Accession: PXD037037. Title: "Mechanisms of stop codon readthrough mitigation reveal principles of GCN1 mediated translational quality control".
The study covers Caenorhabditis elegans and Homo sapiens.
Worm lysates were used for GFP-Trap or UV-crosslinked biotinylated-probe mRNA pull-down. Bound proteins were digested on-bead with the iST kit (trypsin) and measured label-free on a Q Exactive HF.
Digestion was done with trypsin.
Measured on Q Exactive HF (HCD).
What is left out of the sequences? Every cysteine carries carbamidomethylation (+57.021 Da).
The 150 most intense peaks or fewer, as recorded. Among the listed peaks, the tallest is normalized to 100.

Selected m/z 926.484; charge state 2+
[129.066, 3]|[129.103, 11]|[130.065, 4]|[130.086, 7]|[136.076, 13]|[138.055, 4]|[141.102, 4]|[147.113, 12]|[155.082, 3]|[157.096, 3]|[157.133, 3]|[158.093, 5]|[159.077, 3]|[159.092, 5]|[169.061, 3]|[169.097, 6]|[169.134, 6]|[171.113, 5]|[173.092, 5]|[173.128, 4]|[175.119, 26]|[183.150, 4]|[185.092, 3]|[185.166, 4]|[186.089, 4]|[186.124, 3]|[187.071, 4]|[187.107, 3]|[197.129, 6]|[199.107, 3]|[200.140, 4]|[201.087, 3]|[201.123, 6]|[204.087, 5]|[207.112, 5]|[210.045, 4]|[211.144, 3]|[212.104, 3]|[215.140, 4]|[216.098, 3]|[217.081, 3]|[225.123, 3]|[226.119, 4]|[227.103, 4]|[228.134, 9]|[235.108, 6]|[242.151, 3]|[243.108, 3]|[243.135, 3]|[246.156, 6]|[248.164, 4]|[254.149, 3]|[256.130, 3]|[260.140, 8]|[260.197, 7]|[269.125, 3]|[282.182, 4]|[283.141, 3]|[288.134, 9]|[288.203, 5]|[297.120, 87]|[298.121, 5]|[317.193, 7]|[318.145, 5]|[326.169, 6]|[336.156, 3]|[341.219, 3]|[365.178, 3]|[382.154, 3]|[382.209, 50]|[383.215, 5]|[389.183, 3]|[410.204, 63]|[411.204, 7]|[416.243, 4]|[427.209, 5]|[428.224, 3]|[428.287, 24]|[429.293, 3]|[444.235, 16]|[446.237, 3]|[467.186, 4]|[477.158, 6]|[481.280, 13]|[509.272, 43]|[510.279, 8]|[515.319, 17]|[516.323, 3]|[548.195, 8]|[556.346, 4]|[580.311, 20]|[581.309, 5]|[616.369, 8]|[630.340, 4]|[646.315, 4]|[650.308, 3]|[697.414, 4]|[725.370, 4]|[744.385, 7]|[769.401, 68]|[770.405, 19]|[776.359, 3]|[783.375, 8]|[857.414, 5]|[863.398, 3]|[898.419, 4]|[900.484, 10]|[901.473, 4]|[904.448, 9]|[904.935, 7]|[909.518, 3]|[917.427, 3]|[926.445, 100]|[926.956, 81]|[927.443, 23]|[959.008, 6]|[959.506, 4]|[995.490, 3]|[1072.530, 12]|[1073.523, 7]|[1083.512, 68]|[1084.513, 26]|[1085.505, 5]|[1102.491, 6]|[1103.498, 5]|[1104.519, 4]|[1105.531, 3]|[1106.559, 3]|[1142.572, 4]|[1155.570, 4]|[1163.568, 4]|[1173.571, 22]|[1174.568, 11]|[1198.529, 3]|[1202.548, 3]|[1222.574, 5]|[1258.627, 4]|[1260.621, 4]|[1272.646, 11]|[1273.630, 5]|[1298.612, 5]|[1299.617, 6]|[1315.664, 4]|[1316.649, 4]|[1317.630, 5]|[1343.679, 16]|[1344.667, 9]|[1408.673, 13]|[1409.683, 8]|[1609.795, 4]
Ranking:
  [Gln->pyro-Glu]-QGQIVAVTGDGVNDSPALK - high
Chemical formula: C79H130N22O29; Share of listed intensity explained: 38%; Backbone bonds with an ion: 14 of 18; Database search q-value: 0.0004; Protein: Sodium/potassium-transporting ATPase subunit alpha (eat-6, P90735); Location: 681-699; Precursor neutral mass: 1850.953 Da; Residues the ladder does not order: Q1-G2, G9-D10, G11-V12, P16-A17
Explained peaks: b3+ = 297.120, b4+ = 410.204, a4+ = 382.209, b5+ = 509.272, y4+ = 428.287, y12+ = 1173.571, b6+ = 580.311, y5+ = 515.319, y14+ = 1343.679, a5+ = 481.280, y11+ = 1072.530, y1+ = 147.113, y1-H2O+ = 129.103, y12+ isotope = 1174.568, y13+ = 1272.646, y9+ = 900.484, b5+ isotope = 510.279, y1-NH3+ = 130.086, y2+ = 260.197, b4+ isotope = 411.204, y7+ = 744.385, VT internal = 201.123, PA internal = 169.097, VA internal = 171.113, b6+ isotope = 581.309, a4+ isotope = 383.215, b3+ isotope = 298.121, GQ-CO internal = 158.093, PAL internal = 282.182, y6+ = 630.340, y12-H2O+ = 1155.570, PA-CO internal = 141.102, GQ internal = 186.089, VT-CO internal = 173.128, a3+ = 269.125, GV internal = 157.096, SPA internal = 256.130, SP internal = 185.092, b2+ = 169.061, y5+ isotope = 516.323, TG internal = 159.077, QI internal = 242.151, y4+ isotope = 429.293, QIV internal = 341.219